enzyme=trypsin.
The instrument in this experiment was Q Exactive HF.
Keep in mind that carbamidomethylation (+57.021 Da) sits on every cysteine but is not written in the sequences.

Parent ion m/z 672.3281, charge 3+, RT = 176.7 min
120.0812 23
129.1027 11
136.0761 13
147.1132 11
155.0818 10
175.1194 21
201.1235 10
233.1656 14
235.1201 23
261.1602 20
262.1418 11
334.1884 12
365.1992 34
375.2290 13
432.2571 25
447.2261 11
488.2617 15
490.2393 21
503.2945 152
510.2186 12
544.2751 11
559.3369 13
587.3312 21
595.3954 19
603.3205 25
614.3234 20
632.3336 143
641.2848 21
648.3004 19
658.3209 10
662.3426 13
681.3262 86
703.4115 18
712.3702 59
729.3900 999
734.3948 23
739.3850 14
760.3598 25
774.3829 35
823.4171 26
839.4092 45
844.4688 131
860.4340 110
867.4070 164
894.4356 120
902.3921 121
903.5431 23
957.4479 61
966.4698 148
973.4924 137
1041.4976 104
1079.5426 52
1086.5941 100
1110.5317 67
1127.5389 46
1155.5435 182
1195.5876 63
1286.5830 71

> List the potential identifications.
GPVPHVFCFNMPEASAVR - very strong, 99%

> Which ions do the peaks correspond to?
729.39,y7
1155.54,b10
503.29,y5
632.33,y6
894.44,b8
860.43,y8
1041.50,b9
1286.58,b11
957.45,y9-NH3
712.37,y7-NH3
365.20,y7++
432.26,y4
120.08,imm(F)
235.12,internal-PH
734.39,b7
587.33,b6
175.12,y1
641.28,y11++
614.32,y6-H2O
488.26,b5
559.34,a6
334.19,internal-VPH
155.08,b2

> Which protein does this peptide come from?
Uncharacterized protein (BN1205_052140, A0A0F7UNZ5, Toxoplasma gondii), residues 374 to 391 (not unique: other genes encoding it, 1).

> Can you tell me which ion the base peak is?
The m/z 729.3900 peak is y7, meaning the last 7 residues (PEASAVR), charge 1+.

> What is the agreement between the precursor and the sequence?
The theoretical m/z is 672.3257, which gives an error of +3.5 ppm.

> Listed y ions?
y1, y4, y5, y6, y7, y8 and y11.